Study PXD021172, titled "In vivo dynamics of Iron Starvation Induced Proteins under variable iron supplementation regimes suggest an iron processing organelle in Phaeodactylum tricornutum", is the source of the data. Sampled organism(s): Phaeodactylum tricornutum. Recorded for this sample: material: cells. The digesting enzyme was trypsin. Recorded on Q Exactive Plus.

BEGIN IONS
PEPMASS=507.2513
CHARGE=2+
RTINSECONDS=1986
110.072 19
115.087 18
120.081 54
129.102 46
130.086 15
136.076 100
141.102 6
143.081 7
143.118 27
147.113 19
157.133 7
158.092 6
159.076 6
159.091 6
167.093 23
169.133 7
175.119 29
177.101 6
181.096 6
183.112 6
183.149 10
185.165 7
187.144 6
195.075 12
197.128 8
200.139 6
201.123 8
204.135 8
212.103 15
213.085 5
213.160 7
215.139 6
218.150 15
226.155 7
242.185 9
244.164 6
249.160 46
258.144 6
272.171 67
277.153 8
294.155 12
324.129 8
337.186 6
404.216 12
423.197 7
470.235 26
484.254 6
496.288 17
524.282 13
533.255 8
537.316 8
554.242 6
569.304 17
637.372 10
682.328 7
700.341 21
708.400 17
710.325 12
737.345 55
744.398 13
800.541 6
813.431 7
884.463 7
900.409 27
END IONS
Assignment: IYGFEGEAK
How sure: near certain, 99%
Mass error: +1.5 ppm; Bond coverage: 6 of 8; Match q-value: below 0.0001; Source protein: Serine/threonine-protein phosphatase T (PTTT1_LOCUS2572, A0A8J9RZD4); Location: 327-335; Taxon: Phaeodactylum tricornutum; Neutral mass: 1012.488 Da; Residues whose order the peaks leave open: G3-F4, G6-E7
Ions assigned:
120.081: Imm-F
129.102: y1-H2O
130.086: y1-NH3
136.076: Imm-Y
147.113: y1
200.139: y2-H2O
201.123: y2-NH3
218.150: y2
249.160: a2
277.153: b2
404.216: y4
533.255: y5
737.345: y7
900.409: y8